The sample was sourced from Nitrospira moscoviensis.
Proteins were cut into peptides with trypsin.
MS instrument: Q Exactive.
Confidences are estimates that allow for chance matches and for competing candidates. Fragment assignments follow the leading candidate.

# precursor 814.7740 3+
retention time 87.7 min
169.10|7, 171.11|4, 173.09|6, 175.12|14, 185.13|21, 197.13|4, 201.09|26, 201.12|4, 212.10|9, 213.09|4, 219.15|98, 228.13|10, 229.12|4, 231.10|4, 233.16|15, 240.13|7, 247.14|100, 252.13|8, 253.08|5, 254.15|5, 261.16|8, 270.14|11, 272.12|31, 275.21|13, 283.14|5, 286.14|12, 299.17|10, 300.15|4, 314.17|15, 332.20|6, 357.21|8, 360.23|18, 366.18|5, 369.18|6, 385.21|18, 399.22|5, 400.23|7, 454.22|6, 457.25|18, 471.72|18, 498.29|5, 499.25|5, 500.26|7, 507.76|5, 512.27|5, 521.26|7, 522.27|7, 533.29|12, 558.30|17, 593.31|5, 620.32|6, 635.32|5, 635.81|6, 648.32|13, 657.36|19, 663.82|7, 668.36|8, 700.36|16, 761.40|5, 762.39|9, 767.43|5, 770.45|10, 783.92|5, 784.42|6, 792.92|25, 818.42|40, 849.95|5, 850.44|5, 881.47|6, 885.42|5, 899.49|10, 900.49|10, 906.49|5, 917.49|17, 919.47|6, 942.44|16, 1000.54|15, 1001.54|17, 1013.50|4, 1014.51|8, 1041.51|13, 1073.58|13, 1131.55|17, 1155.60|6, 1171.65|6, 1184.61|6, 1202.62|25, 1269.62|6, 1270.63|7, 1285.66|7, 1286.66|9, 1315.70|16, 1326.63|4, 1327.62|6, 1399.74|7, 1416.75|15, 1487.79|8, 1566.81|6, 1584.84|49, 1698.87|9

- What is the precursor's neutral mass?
  2441.300 Da, found by subtracting 1.00728 from the m/z and multiplying the difference by 3.

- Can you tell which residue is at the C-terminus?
  K, lysine.

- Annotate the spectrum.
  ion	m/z
y2 +KK	275.21
y4 +EE	533.29
y5 +D	648.32
y6 +I	761.40
y7 +G	818.42
y8 +V	917.49
y9 +K[+27.9949]	1073.58
y10 +E	1202.62
y11 +I	1315.70
y12 +T	1416.75
y13 +A	1487.79
y14 +P	1584.84
y14 2+	792.92
y15 +N	1698.87
y15 2+	849.95
y16 2+ +L	906.49
b2 +VF	247.14
b3 +I	360.23
y10-H2O	1184.61
y12-NH3	1399.74
y12-NH3 2+	700.36
y14-H2O 2+	783.92
a2	219.15
PA internal	169.10
GI internal	171.11
AT internal	173.09
IA internal	185.13
AE internal	201.09
ID-CO internal	201.12
NP internal	212.10
LN internal	228.13
ID internal	229.12
FI-CO internal	233.16
PAT-H2O internal	252.13
FI internal	261.16
PAT internal	270.14
AEA internal	272.12
NPA internal	283.14
EK[+27.9949] internal	286.14
ALN internal	299.17
IAE internal	314.17
FIA internal	332.20
EK[+27.9949]V internal	385.21
IEK[+27.9949] internal	399.22
IEK[+27.9949]V internal	498.29
PATIE internal	512.27
PATIEK[+27.9949] internal	668.36
y14-H2O 2+ 13C	784.42

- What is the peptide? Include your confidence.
  VFIAEALNPATIEK[+27.9949]VGIDEEKK
Assignment confidence: probable, 90%

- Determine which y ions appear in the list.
  y2, y4, y5, y6, y7, y8, y9, y10, y11, y12, y13, y14, y15 and y16.

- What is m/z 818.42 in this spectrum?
  The peak at m/z 818.42 comes from y7, that is, the last 7 residues (GIDEEKK), charge 1+.